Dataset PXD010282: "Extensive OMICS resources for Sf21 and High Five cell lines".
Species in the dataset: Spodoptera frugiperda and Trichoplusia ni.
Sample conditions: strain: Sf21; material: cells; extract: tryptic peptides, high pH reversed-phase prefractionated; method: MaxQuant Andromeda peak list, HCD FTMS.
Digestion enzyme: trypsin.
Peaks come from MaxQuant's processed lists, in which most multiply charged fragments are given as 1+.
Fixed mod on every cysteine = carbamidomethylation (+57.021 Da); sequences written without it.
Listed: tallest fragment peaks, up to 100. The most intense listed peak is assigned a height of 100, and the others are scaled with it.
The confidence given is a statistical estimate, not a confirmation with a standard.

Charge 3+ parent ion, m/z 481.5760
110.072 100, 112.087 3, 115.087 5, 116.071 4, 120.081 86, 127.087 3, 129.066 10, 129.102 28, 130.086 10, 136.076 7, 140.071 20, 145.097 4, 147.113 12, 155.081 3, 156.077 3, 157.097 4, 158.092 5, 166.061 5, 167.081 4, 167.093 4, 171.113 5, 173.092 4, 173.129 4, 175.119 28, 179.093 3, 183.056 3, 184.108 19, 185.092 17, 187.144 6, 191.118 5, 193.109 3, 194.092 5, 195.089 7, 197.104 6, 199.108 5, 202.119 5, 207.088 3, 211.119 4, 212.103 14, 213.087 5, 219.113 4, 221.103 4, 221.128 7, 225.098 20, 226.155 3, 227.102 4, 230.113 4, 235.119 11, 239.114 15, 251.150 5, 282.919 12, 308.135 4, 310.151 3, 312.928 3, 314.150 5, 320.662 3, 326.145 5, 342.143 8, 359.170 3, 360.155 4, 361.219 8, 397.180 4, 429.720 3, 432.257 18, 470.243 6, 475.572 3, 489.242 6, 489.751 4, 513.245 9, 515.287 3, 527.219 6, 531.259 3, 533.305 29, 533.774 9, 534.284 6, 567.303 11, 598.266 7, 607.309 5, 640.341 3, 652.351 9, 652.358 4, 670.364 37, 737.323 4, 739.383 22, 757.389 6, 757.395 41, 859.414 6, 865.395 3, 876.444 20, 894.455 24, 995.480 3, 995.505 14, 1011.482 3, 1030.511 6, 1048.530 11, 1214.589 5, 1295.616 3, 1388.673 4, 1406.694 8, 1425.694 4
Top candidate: QTFATHSHTASVR [0.99]
PTMs: none; Chemical formula: C61H95N21O20; Monoisotopic mass: 1441.7062 Da; Intensity explained: 61%; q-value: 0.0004; Order not fixed by the main ion series: Q1-T2, S11-V12
Annotated peaks:
mz,ion
175.12,y1
361.22,y3
432.26,y4
533.31,y5
670.36,y6
757.40,y7
894.46,y8
995.51,y9
533.77,y10²⁺
607.31,y11²⁺
230.11,b2
158.09,y1-NH3
652.35,y6-H2O
739.38,y7-H2O
876.44,y8-H2O
1048.53,y10-H2O
212.10,b2-H2O
213.09,b2-NH3
359.17,b3-H2O
360.16,b3-NH3
531.26,b5-H2O
202.12,a2
475.57,precursor-H2O³⁺
145.10,internal-AT-CO
155.08,internal-AT-H2O
173.09,internal-AT
191.12,internal-FA-CO
197.10,internal-HS-CO
207.09,internal-HS-H2O
211.12,internal-TH-CO
219.11,internal-FA
221.10,internal-TH-H2O
225.10,internal-HS
239.11,internal-TH
308.14,internal-THS-H2O
310.15,internal-ATH
326.15,internal-THS
397.18,internal-ATHS
110.07,imm(H)
112.09,imm(R-NH3)
120.08,imm(F)